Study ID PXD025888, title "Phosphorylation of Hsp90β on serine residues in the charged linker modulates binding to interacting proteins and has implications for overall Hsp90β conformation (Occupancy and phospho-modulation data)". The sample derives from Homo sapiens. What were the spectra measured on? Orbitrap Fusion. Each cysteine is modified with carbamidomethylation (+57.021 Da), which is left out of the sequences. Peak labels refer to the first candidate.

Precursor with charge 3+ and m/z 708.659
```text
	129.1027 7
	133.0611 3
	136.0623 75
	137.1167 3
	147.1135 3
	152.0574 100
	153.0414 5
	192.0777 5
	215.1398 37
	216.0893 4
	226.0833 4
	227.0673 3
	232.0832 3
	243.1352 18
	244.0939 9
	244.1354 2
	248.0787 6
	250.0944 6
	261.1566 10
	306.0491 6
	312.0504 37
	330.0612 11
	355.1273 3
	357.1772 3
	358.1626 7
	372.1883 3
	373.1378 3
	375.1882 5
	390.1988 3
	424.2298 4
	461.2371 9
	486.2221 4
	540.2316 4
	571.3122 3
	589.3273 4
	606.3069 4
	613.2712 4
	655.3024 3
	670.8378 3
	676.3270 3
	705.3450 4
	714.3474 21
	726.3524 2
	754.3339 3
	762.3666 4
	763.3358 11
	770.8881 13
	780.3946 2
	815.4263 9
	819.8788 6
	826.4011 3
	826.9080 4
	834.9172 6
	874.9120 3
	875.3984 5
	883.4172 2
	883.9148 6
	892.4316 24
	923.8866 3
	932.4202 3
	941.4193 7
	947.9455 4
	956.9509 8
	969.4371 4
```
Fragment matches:
m/z 147.1135: y1 +K
m/z 261.1566: y2 +N
m/z 390.1988: y3 +E
m/z 461.2371: y4 +A
m/z 589.3273: y5 +K
m/z 815.4263: y7 +PE
m/z 655.3024: y11++
m/z 763.3358: y13++ +SE
m/z 819.8788: y14++ +L
m/z 883.9148: y15++ +Q
m/z 941.4193: y16++ +D
m/z 243.1352: b2 +LE
m/z 358.1626: b3 +D
m/z 486.2221: b4 +Q
m/z 932.4202: b16++
m/z 129.1027: y1-H2O
m/z 372.1883: y3-H2O
m/z 540.2316: y9-NH3++
m/z 670.8378: y12-H3PO4++
m/z 714.3474: y13-H3PO4++
m/z 754.3339: y13-H2O++
m/z 770.8881: y14-H3PO4++
m/z 834.9172: y15-H3PO4++
m/z 874.9120: y15-H2O++
m/z 875.3984: y15-NH3++
m/z 892.4316: y16-H3PO4++
m/z 956.9509: y17-H3PO4++
m/z 883.4172: b16-H3PO4++
m/z 923.8866: b16-NH3++
m/z 215.1398: a2
m/z 244.0939: int DQ
m/z 355.1273: int EDQ-H2O
m/z 357.1772: int DQL
m/z 373.1378: int EDQ
m/z 244.1354: b2 M+1
Top hit: LEDQLSEGRNS(+79.97)PEKAENK, confident
Modifications: phosphorylation on S11
Elemental formula: C83H139N26O37P
Theoretical neutral mass: 2122.9532 Da
Bonds covered: 11 of 17
Neutral mass: 2122.955 Da
Stretches of unproven order: L1-E2, S6-E7, G8-S11, P12-E13